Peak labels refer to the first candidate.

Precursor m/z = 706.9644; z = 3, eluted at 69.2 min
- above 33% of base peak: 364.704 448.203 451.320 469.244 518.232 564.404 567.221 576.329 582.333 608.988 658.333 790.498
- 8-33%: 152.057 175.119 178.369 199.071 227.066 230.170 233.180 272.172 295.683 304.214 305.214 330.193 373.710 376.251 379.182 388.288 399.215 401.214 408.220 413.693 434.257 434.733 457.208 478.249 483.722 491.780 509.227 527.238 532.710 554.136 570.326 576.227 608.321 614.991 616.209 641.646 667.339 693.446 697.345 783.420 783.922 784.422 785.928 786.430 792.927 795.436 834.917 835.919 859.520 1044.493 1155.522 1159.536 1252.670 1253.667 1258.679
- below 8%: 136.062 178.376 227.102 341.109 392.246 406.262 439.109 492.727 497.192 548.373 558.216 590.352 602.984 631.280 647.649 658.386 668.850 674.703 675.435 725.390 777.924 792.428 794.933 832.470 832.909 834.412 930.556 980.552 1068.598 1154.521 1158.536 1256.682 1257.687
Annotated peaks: y1 451.320, y2 564.404, y3 693.446, y4 790.498, b1 434.257, b2 590.352, b2^2+ 295.683, b3^2+ 379.182, y3-18 675.435, y5-98 859.520, y6-98 930.556, b3-98^2+ 330.193, b4-98^2+ 413.693, b5-98^2+ 497.192, b6-98^2+ 532.710, b7-98^2+ 616.209, a1 406.262, tag ion 305.214
Call: (tmtpro)-ERS(ph)S(ph)S(ph)AS(ph)PELK(tmtpro) 99%
Calculated monoisotopic mass: 2117.8735 Da; Mass error: -1.0 ppm; Cleavages seen: 7 of 10; Species: Mus musculus; Residues whose order the peaks leave open: S4-S7

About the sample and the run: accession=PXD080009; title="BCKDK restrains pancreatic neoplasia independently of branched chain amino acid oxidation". The sample was obtained from Mus musculus. Recorded for this sample: material: pancreas tissue; extract: phosphopeptide enrichment (Fe-NTA). Enzyme used for proteolysis: trypsin. The spectra come from Orbitrap Fusion Lumos, and fragmentation was by HCD.